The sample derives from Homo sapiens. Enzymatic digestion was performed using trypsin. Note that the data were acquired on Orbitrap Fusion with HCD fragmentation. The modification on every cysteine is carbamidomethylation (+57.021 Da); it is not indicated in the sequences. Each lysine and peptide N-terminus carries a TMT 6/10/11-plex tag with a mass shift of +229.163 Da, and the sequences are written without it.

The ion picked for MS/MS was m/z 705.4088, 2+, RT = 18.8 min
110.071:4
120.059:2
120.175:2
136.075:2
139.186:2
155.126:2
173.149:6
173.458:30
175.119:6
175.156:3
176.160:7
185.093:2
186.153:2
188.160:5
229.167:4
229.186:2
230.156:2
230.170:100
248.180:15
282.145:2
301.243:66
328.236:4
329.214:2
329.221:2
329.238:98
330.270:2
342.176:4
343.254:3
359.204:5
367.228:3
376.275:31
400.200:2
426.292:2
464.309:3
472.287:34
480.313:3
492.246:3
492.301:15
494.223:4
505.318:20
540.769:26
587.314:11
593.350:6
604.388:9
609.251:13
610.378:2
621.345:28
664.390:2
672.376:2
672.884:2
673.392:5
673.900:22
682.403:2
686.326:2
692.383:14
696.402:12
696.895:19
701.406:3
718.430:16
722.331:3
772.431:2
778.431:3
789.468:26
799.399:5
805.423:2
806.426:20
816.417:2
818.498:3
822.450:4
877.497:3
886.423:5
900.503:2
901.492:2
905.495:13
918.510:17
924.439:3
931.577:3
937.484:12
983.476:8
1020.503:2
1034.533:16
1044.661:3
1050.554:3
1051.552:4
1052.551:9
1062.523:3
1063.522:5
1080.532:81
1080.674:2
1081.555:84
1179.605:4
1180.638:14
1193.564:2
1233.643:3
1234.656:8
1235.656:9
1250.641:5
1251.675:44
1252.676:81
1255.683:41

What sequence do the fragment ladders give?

Precursor (2+) at m/z 705.4088: neutral mass 1408.803 Da.

From a start of water plus a proton (19.018), the y ions read from the C-terminal end:
y1 376.275: +357.257 = K(+229.16)
y2 505.318: +129.043 = E
y3 604.388: +99.070 = V
y4 718.430: +114.042 = N
y5 789.468: +71.038 = A
y6 918.510: +129.042 = E
End of the y ladder to MH+: 491.30 = a gap that could be V + Y, after taking off the terminal +229.16

The b series goes from the N-terminus, and its starting value is a proton (1.007):
b1 329.238: +328.231 = V with the terminal +229.16
b2 492.301: +163.063 = Y
b3 621.345: +129.044 = E
b4 692.383: +71.038 = A
b5 806.426: +114.043 = N
b6 905.495: +99.069 = V
b7 1034.533: +129.038 = E
Delta (MH+ - H2O - last b): 357.27 = K(+229.16)

The spectrum matches VYEANVEK, whose calculated mass is 1408.797 Da.

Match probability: 99%
Identified fragments: [(230.17, "cleaved tag"), (329.24, "b1"), (301.24, "a1"), (376.28, "y1"), (621.35, "b3"), (789.47, "y5"), (806.43, "b5"), (505.32, "y2"), (696.90, "precursor-NH3^2"), (918.51, "y6"), (718.43, "y4"), (1034.53, "b7"), (492.30, "b2"), (692.38, "b4"), (905.50, "b6"), (696.40, "precursor-H2O^2"), (604.39, "y3"), (593.35, "a3"), (778.43, "a5"), (701.41, "y4-NH3"), (877.50, "a6"), (464.31, "a2"), (900.50, "y6-H2O"), (664.39, "a4"), (901.49, "y6-NH3"), (136.08, "imm Y")]
Looks chimeric with: VPPSPDDLPSR, 2+, precursor 704.88. Ions: y1 175.12, y3 359.20, b2 426.29, y4 472.29, y5 587.31, b4 610.38, y7 799.40, b6 822.45, y8 886.42, b7 937.48, y9 983.48, y10 1080.53, b10 1234.66